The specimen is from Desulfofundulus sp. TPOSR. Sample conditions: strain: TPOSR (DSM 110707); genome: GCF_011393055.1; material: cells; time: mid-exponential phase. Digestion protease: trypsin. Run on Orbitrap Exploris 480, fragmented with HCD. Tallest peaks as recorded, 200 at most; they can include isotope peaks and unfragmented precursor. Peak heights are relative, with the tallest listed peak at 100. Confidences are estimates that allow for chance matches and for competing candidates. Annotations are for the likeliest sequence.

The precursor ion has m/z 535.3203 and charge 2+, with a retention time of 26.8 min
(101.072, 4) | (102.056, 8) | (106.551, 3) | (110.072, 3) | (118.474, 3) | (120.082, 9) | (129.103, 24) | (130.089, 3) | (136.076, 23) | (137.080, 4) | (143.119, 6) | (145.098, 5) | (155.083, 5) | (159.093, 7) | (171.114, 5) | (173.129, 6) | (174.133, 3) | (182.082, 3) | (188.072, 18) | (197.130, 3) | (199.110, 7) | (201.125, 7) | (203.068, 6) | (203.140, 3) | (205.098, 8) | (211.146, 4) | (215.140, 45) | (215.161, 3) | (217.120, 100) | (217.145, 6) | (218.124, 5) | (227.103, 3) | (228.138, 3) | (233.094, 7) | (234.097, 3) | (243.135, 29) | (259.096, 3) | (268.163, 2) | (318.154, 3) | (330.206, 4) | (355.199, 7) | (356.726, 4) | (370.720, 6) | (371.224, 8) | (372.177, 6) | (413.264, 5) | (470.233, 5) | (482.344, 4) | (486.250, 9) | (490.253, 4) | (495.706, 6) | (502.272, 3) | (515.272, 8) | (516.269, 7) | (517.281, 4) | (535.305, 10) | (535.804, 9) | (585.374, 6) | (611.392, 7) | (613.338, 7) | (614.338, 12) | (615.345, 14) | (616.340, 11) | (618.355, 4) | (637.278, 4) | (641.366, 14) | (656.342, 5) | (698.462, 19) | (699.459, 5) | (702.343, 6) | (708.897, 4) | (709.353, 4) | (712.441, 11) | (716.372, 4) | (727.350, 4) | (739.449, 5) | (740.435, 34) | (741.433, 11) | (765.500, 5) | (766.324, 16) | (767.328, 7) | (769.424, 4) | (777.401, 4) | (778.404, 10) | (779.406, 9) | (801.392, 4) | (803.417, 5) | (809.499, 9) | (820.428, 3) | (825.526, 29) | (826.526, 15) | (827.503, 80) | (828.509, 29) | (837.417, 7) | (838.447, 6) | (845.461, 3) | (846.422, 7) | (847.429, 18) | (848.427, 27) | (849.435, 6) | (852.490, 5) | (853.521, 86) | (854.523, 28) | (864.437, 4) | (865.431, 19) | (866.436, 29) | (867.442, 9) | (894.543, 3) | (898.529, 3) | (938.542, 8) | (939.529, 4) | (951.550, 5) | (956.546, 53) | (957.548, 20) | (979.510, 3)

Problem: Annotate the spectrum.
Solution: 217.120 y2+, 330.206 y3+, 585.374 y5+, 698.462 y6+, 827.503 y7+, 956.546 y8+, 243.135 b2+, 372.177 b3+, 641.366 b5+, 740.435 b6+, 370.720 b6++, 853.521 b7+, 102.056 y1-H2O+, 199.110 y2-H2O+, 809.499 y7-H2O+, 938.542 y8-H2O+, 939.529 y8-NH3+, 215.140 a2+, 712.441 a6+, 825.526 a7+, 211.146 internal LP, 259.096 internal EE, 482.344 internal IRVL, 218.124 y2+ isotope, 699.459 y6+ isotope, 741.433 b6+ isotope, 826.526 a7+ isotope, 828.509 y7+ isotope, 854.523 b7+ isotope, 957.548 y8+ isotope

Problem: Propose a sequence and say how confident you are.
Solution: IEEIRVLPT - 99%